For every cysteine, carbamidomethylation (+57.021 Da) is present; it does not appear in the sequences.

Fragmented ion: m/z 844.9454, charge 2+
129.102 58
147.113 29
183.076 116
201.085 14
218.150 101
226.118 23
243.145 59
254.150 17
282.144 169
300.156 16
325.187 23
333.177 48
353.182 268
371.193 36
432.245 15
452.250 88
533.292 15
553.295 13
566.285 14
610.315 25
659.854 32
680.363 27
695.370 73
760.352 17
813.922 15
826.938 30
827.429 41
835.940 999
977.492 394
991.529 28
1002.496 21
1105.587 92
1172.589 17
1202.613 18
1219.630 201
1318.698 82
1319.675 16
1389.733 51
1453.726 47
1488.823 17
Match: (+42.01)-TGVAVNKPAEFTVDAK
Estimated confidence: 0.99
Molecular formula: C75H121N19O25
Calculated monoisotopic mass: 1687.8781 Da
Error: -1.1 ppm
Share of listed intensity explained: 93%
Bond coverage: 12 of 15
Order not fixed by the main ion series: T1-G2, P8-E10
Fragment annotation: y1-H2O+ = 129.102, y1+ = 147.113, b2-H2O+ = 183.076, b2+ = 201.085, y2+ = 218.150, NK internal = 243.145, b3-H2O+ = 282.144, b3+ = 300.156, y3+ = 333.177, b4-H2O+ = 353.182, b4+ = 371.193, y4+ = 432.245, b5-H2O+ = 452.250, y5+ = 533.292, y10++ = 553.295, b6-H2O+ = 566.285, y11++ = 610.315, y12++ = 659.854, y6+ = 680.363, y13++ = 695.370, precursor-H2O++ = 835.940, y9+ = 977.492, b10-H2O+ = 991.529, y10+ = 1105.587, y11-NH3+ = 1202.613, y11+ = 1219.630, y12+ = 1318.698, y13+ = 1389.733, b14-H2O+ = 1453.726

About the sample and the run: Taxonomy: Homo sapiens. Digestion: trypsin. Peptides were fragmented with HCD.